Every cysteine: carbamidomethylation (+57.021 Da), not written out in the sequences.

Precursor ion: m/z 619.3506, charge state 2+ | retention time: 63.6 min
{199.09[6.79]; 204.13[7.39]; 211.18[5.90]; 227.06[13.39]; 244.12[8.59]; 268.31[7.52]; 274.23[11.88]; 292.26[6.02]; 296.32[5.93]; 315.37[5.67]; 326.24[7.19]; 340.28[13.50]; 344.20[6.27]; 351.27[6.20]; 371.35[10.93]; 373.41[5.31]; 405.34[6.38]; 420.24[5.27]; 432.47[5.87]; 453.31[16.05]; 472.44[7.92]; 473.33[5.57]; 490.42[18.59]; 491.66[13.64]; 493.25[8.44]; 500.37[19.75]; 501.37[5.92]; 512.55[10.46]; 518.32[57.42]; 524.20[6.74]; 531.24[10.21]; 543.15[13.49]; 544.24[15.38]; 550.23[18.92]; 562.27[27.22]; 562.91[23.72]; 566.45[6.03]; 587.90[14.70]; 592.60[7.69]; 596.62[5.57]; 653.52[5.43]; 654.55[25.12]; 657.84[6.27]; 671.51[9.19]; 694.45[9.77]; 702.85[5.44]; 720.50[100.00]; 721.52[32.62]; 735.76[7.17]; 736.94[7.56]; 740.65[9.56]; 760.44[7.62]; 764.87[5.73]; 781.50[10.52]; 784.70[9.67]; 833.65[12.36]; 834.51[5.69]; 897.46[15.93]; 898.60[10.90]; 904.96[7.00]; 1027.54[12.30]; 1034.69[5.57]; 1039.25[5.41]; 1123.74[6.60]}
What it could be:
#1 FGSLLPIHPVAS	99%
Chemical formula: C59H92N14O15 | Precursor mass error: -0.0 ppm | Bond coverage: 4 of 11 | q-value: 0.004 | Peptide ends: one end was not made by the enzyme
Marked peaks:
y(4)	373.41
y(7)	720.50
y(8)	833.65
b(3)	292.26
b(4)	405.34
b(5)	518.32
b(3)-H2O	274.23
b(5)-H2O	500.37
a(5)	490.42
b(5)-H2O isotope	501.37
y(7) isotope	721.52
y(8) isotope	834.51

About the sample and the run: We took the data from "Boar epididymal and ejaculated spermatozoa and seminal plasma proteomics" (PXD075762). Source organism: Sus scrofa domesticus. The study characterises the proteomes of boar epididymal spermatozoa, ejaculated spermatozoa and seminal plasma to identify seminal plasma proteins bound to ejaculated sperm. Pooled samples from several boars were separated by SDS-PAGE into 20 gel bands each, and each band was analysed by nanoLC-MS/MS, in technical triplicate for the sperm samples. The sample: strain: Pietrain; material: epididymal spermatozoa; health: mature fertile; fraction: gel band 16; extract: SDS extraction, SDS-PAGE in-gel tryptic digest. Proteolytic enzyme: trypsin. Which instrument and fragmentation? LTQ Orbitrap Velos and CID. Fragment m/z values are accurate only to about 0.5.